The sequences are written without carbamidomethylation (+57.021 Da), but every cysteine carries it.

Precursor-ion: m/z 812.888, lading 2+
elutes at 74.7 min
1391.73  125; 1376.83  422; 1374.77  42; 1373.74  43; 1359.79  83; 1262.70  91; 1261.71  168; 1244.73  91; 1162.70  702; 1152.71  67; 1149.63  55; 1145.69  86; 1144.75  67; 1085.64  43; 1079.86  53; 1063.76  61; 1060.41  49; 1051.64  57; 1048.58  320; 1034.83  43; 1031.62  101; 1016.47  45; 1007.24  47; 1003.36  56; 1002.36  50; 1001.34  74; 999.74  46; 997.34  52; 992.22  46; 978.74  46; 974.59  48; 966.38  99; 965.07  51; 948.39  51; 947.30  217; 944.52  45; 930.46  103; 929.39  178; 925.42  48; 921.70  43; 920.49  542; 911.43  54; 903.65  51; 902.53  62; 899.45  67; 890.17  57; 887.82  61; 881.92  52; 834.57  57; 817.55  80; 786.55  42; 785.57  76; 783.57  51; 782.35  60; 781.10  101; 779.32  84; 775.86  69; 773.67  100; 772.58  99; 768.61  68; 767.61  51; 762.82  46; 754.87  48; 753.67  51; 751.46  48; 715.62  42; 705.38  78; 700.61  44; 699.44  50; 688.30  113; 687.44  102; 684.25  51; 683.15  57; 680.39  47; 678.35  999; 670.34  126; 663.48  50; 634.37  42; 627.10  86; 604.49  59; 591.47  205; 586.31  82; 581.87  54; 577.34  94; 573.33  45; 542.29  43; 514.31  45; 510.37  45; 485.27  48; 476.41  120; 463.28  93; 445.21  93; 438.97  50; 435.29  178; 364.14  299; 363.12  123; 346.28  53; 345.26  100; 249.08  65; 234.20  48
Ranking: {"TFDVNQEISDLESK": "almost certain"}
PTMs: none | Explained intensity: 62% | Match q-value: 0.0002
Fragment matches: y6 at 678.35, y10 at 1162.70, y8 at 920.49, y12 at 1376.83, y9 at 1048.58, b3 at 364.14, b8 at 947.30, y5 at 591.47, b8-H2O at 929.39, a4 at 435.29, y11 at 1261.71, b12 at 1391.73, y3 at 363.12, y4 at 476.41, b6-NH3 at 688.30, b6-H2O at 687.44, y9-NH3 at 1031.62, y3-H2O at 345.26, b5 at 577.34, b4-H2O at 445.21, b4 at 463.28, b11-H2O or y11-NH3 at 1244.73, y10-NH3 at 1145.69, y12-NH3 at 1359.79, b7-NH3 at 817.55, b6 at 705.38, y10-H2O at 1144.75, b2 at 249.08, y8-H2O at 902.53, b7 at 834.57, b10 at 1149.63, b8 isotope at 948.39, y2 at 234.20, b9-H2O at 1016.47, b12-H2O at 1373.74

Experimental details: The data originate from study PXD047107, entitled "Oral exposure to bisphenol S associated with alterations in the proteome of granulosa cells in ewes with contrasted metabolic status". The sample was obtained from Ovis aries. The sample: strain: Ile-de-France; material: granulosa cells from preovulatory follicles; fraction: gel band 1. The proteins had been digested by trypsin. These spectra were measured on LTQ Orbitrap Velos. Fragments were measured at unit resolution, so match them within 0.5 m/z.